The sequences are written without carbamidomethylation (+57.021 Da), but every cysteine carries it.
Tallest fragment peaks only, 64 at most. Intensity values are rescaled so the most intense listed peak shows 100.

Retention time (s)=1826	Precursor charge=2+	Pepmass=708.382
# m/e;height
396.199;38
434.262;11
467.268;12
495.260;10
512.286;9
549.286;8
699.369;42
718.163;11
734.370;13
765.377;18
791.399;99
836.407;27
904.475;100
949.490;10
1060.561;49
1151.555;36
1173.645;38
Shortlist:
- QNLGVIGGQDVTSK (99%)
Theoretical neutral mass: 1414.7416 Da | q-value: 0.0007 | Measured neutral mass: 1414.749 Da | Order taken from the database: Q1-N2, G4-V5, G8-Q9, V11-K14
What each peak is: y9 = 904.475; y8 = 791.399; y11 = 1060.561; p-H2O++ = 699.369; y8++ = 396.199; y12 = 1173.645; y7 = 734.370; y4 = 434.262; b5-NH3 = 495.260; b5 = 512.286; y5 = 549.286

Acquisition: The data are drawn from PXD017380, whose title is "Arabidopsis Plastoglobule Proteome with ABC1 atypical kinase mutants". Taxon: Arabidopsis thaliana. The sample: strain: Col-0; time: 2.5 weeks growth; medium: soil, 16 hour photoperiod. Protein cleavage by trypsin. MS used: Q Exactive.